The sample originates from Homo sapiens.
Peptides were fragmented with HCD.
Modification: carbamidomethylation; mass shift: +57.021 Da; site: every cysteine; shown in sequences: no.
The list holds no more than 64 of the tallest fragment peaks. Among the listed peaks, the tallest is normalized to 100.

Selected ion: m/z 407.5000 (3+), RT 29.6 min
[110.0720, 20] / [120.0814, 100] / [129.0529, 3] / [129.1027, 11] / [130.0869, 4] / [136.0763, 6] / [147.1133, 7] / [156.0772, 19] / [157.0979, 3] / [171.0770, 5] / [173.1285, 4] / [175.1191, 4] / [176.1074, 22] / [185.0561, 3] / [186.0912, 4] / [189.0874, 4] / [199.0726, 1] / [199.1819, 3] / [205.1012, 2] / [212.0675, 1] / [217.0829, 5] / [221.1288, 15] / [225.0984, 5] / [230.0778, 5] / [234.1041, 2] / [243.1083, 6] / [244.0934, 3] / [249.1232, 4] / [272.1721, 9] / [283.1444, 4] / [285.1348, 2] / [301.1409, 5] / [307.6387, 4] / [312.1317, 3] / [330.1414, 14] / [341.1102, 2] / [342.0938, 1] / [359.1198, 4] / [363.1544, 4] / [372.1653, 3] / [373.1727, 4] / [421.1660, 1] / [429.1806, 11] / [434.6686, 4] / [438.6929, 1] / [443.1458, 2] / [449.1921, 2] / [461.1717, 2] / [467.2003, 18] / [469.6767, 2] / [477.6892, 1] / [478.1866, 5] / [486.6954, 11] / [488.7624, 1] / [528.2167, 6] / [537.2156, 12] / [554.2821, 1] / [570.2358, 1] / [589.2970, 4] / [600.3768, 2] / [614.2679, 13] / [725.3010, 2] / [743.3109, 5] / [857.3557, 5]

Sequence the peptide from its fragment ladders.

Neutral precursor mass: 1219.478 Da, from m/z 407.5000 at charge 3+.

y ladder, read from the C-terminal end, beginning with water plus a proton (19.018):
y1 156.0772: +137.0594 = H
y2 243.1083: +87.0311 = S
y3 330.1414: +87.0331 = S
y4 467.2003: +137.0589 = H
y5 614.2679: +147.0676 = F
y6 743.3109: +129.0430 = E
y7 857.3557: +114.0448 = N
MH+ - last y ion: 363.13 = an unassigned stretch

Sequence with mass gaps: <363.13>NEFHSSH.

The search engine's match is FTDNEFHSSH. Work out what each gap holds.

363.13 Da is FTD, whose residues add up to 363.143.
The whole peptide comes to 1219.489 Da, against 1219.478 measured.

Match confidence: highly likely
Fragment ions: y1 at 156.08, y2 at 243.11, y3 at 330.14, y4 at 467.20, y4^2 at 234.10, y5 at 614.27, y5^2 at 307.64, y6 at 743.31, y7 at 857.36, y7^2 at 429.18, y8^2 at 486.70, y9^2 at 537.22, b2 at 249.12, y2-H2O at 225.10, y3-H2O at 312.13, y4-H2O at 449.19, y6-H2O at 725.30, y6-H2O^2 at 363.15, y8-H2O^2 at 477.69, y9-H2O^2 at 528.22, b4-NH3 at 461.17, a2 at 221.13, internal-TD-CO at 189.09, internal-TD-H2O at 199.07, internal-TD at 217.08, internal-DN at 230.08, internal-NE at 244.09, internal-FH at 285.13, internal-DNE-H2O at 341.11, internal-DNE at 359.12, internal-FHS at 372.17, imm H at 110.07, imm F at 120.08